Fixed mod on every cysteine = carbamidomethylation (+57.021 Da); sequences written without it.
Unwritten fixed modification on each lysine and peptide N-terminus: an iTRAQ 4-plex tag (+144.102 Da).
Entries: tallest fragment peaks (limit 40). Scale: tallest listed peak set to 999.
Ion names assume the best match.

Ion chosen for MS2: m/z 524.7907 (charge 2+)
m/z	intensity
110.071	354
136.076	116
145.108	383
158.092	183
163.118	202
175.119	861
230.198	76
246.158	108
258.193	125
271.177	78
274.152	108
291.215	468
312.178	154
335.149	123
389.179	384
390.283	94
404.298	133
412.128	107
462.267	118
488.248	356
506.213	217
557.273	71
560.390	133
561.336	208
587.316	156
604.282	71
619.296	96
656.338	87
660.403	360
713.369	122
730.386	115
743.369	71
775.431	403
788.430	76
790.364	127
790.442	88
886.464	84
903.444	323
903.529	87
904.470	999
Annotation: 175.119 y1 +R; 462.267 y4 +SSI; 561.336 y5 +V; 660.403 y6 +V; 775.431 y7 +D; 274.152 b1 +E; 389.179 b2 +D; 488.248 b3 +V; 587.316 b4 +V; 158.092 y1-NH3; 271.177 y2-NH3; 656.338 b5-H2O; 743.369 b6-H2O; 246.158 a1; 145.108 intact tag
Peptide: EDVVSSIR
Reliability: 99%
Modified residues: only the fixed ones
Molecular formula: C41[13C]3H77N12[15N]O16
Monoisotopic mass: 1047.5682 Da
Precursor error: -1.3 ppm
Backbone bonds with an ion: 5 of 7
Organism: Mus musculus
Observed mass: 1047.567 Da
Order not fixed by the main ion series: S5-I7

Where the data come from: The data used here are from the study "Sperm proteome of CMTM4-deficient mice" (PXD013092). In terms of species, the sample is from Mus musculus. Conditions of this sample: material: sperm; itraq mix: Cmtm4 knockout and wild type. Cleavage enzyme: trypsin. The instrument in this experiment was Q Exactive.